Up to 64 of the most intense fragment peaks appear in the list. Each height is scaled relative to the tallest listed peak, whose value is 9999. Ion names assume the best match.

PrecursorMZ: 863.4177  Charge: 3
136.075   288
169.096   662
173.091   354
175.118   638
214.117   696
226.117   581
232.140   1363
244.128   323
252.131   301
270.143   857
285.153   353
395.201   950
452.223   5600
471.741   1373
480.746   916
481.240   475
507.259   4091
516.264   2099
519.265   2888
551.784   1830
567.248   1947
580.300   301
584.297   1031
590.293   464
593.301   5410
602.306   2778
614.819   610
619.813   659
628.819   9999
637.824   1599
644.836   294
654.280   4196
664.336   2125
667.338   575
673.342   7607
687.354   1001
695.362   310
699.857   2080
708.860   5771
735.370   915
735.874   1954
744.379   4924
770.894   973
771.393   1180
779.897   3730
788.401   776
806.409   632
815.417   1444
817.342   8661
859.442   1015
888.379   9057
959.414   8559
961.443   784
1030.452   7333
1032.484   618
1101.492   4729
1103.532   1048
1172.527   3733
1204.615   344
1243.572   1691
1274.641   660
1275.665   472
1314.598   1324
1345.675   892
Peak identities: {"136.08": "imm Y", "169.10": "int(PA)", "173.09": "int(AT)", "175.12": "y1", "214.12": "int(AAA)", "226.12": "int(QP)", "232.14": "y2", "244.13": "int(ATA)", "252.13": "int(PAT-H2O)", "270.14": "int(PAT)", "285.15": "int(AAAA)", "395.20": "y3", "452.22": "y4", "471.74": "b9-H2O 2+", "480.75": "b9 2+", "507.26": "b10-H2O 2+", "516.26": "b10 2+", "519.27": "b4", "551.78": "b11 2+", "567.25": "y5", "593.30": "b12-H2O 2+", "602.31": "b12 2+", "628.82": "b13-H2O 2+", "637.82": "b13 2+", "654.28": "y6", "664.34": "b14-H2O 2+", "673.34": "b14 2+", "687.35": "b6", "699.86": "b15-H2O 2+", "708.86": "b15 2+", "735.37": "b16-H2O 2+", "744.38": "b16 2+", "770.89": "b17-H2O 2+", "771.39": "b17-H2O 2+ iso1", "779.90": "b17 2+", "788.40": "b7", "806.41": "b18-H2O 2+", "815.42": "b18 2+", "817.34": "y7", "859.44": "b8", "888.38": "y8", "959.41": "y9", "1030.45": "y10", "1101.49": "y11", "1172.53": "y12", "1243.57": "y13", "1274.64": "b13", "1314.60": "y14", "1345.68": "b14"}
Putative peptide: RYAQPATATAATAAAAAAAAYSDGYGR
Reliability: 99%
Modifications: none
Precursor mass error: -4.0 ppm
Explained intensity: 93%
Backbone bonds with an ion: 22 of 26
Stretches of unproven order: R1-Q4, P5-A6

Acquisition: The sample was obtained from Homo sapiens. The method of fragmentation was HCD.